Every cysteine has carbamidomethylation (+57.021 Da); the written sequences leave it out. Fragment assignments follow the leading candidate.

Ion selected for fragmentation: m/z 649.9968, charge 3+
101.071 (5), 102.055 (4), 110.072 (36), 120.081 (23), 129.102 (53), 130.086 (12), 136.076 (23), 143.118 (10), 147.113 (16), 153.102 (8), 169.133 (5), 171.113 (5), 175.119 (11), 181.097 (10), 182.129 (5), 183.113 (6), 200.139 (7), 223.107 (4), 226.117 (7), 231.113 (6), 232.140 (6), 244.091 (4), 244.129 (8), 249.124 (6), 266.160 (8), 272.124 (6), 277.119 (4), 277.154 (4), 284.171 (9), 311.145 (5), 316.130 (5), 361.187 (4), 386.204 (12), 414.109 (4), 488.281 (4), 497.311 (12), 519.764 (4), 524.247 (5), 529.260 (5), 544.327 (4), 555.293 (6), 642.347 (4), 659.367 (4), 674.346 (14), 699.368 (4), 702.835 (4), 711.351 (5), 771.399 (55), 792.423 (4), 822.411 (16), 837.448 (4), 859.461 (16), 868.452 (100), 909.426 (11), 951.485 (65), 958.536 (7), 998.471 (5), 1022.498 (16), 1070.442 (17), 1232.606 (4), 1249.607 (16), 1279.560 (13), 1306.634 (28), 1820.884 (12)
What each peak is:
- Imm-E, 102.055
- Imm-H, 110.072
- Imm-F, 120.081
- y1-18, 129.102
- y1-17, 130.086
- Imm-Y, 136.076
- y1, 147.113
- b2-18, 226.117
- b2, 244.129
- y2-18, 266.160
- int. DGV, 272.124
- y2, 284.171
- b5, 529.260
- y4, 544.327
- b6, 642.347
- b7, 699.368
- b13^2, 702.835
- y6, 822.411
- b10, 998.471
- y10-17, 1232.606
- y10, 1249.607
- y11, 1306.634
Candidates, best first: {"KDGVELGPSDKYDFLHK": "99%"}
Modified residues: none
Molecular formula: C88H134N22O28
Error: -2.7 ppm
Matched intensity: 36%
Measured neutral mass: 1946.969 Da
Residues whose order the peaks leave open: K1-D2, G3-E5, P8-D10, Y12-D13, F14-L15

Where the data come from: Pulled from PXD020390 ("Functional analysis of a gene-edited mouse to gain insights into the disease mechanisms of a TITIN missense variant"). This one is from Mus musculus. Conditions of this sample: material: heart. The digest was prepared with trypsin. Recorded on Q Exactive.